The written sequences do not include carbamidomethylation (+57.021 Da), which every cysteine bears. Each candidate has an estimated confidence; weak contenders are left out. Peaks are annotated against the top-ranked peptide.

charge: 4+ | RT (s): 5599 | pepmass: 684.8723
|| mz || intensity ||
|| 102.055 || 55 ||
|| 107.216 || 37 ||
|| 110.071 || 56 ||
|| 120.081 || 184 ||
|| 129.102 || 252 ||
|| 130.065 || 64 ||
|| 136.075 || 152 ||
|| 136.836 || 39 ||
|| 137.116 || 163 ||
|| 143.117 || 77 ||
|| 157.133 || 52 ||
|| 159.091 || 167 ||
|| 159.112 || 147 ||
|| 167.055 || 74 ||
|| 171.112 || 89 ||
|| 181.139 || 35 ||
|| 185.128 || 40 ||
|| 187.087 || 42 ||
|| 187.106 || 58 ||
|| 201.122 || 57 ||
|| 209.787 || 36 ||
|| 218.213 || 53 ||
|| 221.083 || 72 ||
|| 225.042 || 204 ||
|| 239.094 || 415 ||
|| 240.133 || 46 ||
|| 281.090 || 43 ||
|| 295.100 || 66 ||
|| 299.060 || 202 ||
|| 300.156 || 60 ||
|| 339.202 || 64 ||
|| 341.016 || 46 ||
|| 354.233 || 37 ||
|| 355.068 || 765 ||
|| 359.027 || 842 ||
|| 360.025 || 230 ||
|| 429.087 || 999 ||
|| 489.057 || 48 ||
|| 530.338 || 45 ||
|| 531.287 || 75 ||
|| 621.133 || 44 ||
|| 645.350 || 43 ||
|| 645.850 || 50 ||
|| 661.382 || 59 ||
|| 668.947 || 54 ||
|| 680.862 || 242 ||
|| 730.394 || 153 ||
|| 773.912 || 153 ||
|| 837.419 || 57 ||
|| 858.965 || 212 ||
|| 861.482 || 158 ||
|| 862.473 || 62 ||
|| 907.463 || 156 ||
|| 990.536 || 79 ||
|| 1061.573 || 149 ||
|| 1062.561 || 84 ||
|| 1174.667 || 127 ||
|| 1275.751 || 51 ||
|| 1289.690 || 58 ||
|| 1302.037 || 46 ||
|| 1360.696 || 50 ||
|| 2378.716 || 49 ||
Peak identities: y4 at 530.34, y5 +M at 661.38, y7 +SI at 861.48, y8 +E at 990.54, y9 +A at 1061.57, y9 2+ at 531.29, y10 +L at 1174.67, y11 +D at 1289.69, y11 2+ at 645.35, y12 +A at 1360.70, y12 2+ at 680.86, y13 2+ +V at 730.39, y14 2+ +S at 773.91, y16 2+ +GL at 858.97, b8 at 907.46, int ADL at 300.16, imm E at 102.06, imm Y at 136.08, imm W at 159.09, y11 2+ iso1 at 645.85
Candidate: LKGYTSWAIGLSVADLAESIMKNLR (99%)
Elemental formula: C123H202N32O36S
Monoisotopic mass: 2735.4680 Da
Error: -2.9 ppm
Intensity explained: 27%
Backbone bonds with an ion: 12 of 24
Species: Homo sapiens
Observed mass: 2735.460 Da

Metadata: Organism: Homo sapiens. Recorded for this sample: material: cell lysate; method: SILAC, Q Exactive; silac pair: MCF-10A vs MCF-7. Cleaved with trypsin. The fragments were produced by HCD.